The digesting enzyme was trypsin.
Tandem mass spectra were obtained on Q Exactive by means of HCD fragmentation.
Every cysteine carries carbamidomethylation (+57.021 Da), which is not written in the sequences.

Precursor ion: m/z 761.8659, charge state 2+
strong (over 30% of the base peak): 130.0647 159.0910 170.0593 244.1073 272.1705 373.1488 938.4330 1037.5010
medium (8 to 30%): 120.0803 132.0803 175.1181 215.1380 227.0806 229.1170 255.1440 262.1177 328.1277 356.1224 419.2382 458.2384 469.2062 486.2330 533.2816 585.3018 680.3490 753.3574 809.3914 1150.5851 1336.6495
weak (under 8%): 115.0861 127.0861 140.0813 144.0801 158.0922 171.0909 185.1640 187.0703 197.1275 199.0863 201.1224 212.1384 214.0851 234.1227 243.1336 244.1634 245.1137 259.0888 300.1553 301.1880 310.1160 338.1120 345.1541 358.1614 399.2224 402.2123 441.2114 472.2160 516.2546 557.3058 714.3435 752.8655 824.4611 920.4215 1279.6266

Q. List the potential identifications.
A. WGEIVEEFNFPR
Conf.: 99%

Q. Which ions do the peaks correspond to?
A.
159.09 imm. W
373.15 b3
938.43 y7
1037.50 y8
244.11 b2
272.17 y2
809.39 y6
680.35 y5
255.14 y2-NH3
120.08 imm. F
1150.59 y9
486.23 b4
175.12 y1
753.36 precursor-NH3^2+
585.30 b5
419.24 y3
458.24 a4
533.28 y4
1336.65 y11
262.12 internal-FN
229.12 internal-VE
215.14 internal-EI-CO
300.16 internal-GEI
557.31 a5
1279.63 y10
345.15 a3
187.07 internal-GE
402.21 y3-NH3
243.13 internal-EI
714.34 b6
158.09 y1-NH3
399.22 internal-GEIV
201.12 internal-VE-CO
358.16 internal-VEE
920.42 y7-H2O
752.87 precursor-H2O^2+
516.25 y4-NH3
234.12 internal-FN-CO